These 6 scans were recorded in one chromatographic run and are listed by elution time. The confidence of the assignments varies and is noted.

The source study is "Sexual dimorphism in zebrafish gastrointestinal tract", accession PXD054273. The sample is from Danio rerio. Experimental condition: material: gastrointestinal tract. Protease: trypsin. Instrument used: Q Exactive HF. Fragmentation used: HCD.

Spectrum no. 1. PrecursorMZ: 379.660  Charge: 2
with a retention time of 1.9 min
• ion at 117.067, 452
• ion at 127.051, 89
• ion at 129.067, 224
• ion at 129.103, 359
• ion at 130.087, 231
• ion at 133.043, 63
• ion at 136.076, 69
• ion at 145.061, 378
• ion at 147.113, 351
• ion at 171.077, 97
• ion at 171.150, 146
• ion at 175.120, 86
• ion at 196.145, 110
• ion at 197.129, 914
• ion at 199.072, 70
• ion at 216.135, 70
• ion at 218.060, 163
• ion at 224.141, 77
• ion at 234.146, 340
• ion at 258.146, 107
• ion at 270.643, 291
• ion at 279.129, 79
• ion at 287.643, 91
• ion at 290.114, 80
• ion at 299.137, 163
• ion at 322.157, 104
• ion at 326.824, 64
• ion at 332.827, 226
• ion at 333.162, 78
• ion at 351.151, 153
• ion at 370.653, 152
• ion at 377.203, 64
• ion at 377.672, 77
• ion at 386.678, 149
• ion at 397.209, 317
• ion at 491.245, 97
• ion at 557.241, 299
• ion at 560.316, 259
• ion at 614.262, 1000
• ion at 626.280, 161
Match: GSGC(cam)YSK
Match probability: 95%
Alternative assignments: none close
From protein: Meprin A subunit (mep1ba, B8JKC0)
Location: 124-130
Order taken from the database: none
Ion assignments: a2 = 117.067 | b2-H2O = 127.051 | y1-H2O = 129.103 | y1-NH3 = 130.087 | C(cam) immonium = 133.043 | Y immonium = 136.076 | b2 = 145.061 | y1 = 147.113 | y2-H2O = 216.135 | int GC(cam) = 218.060 | y2 = 234.146 | y6++ = 351.151 | parent-H2O++ = 370.653 | y3 = 397.209 | y4 = 557.241 | y5 = 614.262

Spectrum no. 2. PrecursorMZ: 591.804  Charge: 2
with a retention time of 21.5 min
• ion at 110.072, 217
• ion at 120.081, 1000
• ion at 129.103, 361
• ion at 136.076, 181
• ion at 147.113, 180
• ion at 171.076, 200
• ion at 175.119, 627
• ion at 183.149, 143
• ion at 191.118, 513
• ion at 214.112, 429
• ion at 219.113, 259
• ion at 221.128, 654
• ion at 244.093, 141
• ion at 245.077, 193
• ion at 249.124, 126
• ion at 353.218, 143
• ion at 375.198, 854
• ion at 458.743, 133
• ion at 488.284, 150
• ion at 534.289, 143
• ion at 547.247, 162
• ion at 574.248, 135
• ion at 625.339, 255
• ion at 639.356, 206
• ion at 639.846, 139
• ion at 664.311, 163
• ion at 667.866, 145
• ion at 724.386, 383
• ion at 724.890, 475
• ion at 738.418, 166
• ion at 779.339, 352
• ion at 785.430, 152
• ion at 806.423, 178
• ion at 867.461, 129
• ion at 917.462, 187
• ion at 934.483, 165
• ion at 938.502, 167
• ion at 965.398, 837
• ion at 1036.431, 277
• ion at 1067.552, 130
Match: none found

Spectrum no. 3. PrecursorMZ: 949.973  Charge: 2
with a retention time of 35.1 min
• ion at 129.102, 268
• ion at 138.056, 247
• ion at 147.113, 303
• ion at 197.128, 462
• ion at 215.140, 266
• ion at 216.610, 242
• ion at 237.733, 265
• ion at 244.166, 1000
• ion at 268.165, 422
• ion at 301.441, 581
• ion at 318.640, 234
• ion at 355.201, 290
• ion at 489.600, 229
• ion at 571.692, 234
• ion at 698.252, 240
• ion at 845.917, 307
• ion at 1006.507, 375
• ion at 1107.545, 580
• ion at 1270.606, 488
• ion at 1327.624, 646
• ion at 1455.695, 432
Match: LTASAQGYTSDSSSVTVPK
Match probability: 90%
Alternative assignments: none close
From protein: Carboxypeptidase D isoform X1 (cpda, A0ACD6B5H7)
Location: 814-832
Order taken from the database: L1-T2, A3-A5, S10-V17
Ion assignments: y1-H2O = 129.102 | y1 = 147.113 | b2-H2O = 197.128 | b2 = 215.140 | y2 = 244.166 | b3-H2O = 268.165 | b4-H2O = 355.201 | y10 = 1006.507 | y11 = 1107.545 | y12 = 1270.606 | y13 = 1327.624 | y14 = 1455.695

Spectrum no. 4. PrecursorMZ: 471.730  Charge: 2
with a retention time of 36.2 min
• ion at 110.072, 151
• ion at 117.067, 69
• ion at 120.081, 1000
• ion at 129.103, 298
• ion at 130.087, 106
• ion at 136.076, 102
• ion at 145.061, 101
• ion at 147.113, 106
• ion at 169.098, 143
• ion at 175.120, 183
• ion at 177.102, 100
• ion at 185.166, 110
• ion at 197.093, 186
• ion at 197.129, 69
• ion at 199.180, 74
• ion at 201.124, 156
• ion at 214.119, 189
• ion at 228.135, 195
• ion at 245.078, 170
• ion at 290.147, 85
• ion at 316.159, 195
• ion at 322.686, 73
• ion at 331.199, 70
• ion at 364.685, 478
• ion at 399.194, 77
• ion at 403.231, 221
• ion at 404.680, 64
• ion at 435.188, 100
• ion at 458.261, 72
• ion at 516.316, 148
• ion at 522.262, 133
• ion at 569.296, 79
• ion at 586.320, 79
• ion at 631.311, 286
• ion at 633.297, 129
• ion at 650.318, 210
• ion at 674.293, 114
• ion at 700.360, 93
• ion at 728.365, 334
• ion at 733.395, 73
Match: (pyro)-QADEIIDR
Match probability: 75%
Alternative assignments: none close
Ion assignments: y1 = 175.120 | y2 = 290.147 | y3 = 403.231 | y4 = 516.316

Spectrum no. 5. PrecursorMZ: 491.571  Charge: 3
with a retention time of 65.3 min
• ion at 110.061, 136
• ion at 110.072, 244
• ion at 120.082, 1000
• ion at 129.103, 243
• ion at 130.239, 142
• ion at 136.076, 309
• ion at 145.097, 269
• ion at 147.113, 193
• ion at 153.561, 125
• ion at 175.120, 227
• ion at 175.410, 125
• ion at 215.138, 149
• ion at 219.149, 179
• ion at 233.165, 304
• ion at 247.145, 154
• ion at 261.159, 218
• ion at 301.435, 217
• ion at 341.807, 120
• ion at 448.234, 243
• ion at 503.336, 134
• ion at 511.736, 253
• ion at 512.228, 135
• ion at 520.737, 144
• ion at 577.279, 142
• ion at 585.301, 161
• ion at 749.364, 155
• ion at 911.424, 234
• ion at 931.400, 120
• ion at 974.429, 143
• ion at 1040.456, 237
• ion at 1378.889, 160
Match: ATFLEYYHLC(cam)R
Match probability: 90%
Alternative assignments: none close
From protein: Long-chain-fatty-acid--CoA ligase ACSBG1 (acsbg1, E7FCY5)
Location: 86-96
Order taken from the database: A1-F3, L9-C10
Ion assignments: H immonium = 110.072 | F immonium = 120.082 | Y immonium = 136.076 | a2 = 145.097 | y1 = 175.120 | int FL-CO = 233.165 | int FL = 261.159 | y3 = 448.234 | y7-H2O++ = 511.736 | y7-NH3++ = 512.228 | y7++ = 520.737 | y8++ = 577.279 | y4 = 585.301 | y6 = 911.424 | y7 = 1040.456

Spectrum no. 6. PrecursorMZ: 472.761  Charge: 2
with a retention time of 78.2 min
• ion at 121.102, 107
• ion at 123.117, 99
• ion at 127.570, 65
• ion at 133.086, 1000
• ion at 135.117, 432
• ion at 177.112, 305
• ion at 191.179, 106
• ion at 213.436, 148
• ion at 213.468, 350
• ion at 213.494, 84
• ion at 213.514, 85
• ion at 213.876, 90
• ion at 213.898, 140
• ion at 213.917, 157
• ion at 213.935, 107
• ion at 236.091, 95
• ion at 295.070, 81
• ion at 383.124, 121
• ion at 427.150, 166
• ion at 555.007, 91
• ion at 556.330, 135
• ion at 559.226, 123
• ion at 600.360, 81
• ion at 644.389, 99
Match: WNMPRLK
Match probability: 50%
Alternative assignments: none close
Ion assignments: y5 = 644.389